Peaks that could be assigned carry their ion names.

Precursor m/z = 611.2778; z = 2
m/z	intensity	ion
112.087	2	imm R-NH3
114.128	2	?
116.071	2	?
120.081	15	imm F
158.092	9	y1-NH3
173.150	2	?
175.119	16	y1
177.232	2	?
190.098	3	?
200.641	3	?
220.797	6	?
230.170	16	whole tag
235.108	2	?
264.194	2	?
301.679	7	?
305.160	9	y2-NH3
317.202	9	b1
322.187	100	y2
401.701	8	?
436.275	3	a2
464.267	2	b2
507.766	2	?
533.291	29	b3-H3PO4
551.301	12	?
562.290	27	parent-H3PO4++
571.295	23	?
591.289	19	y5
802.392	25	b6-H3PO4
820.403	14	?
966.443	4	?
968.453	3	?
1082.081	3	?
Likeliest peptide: [+229.1629]-SFS[+79.9663]PGDFR
Match probability: 99%
PTMs: a TMT 6/10/11-plex tag on the N-terminus and phosphorylation on S3
Error: -1.6 ppm
Backbone bonds with an ion: 5 of 7
Measured neutral mass: 1220.541 Da
Stretches of unproven order: P4-D6

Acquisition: Sample from Mus musculus. Sample conditions: method: TMT labelled, phosphopeptide enrichment, LC-MS/MS. Protein cleavage by trypsin. The experiment used HCD for fragmentation.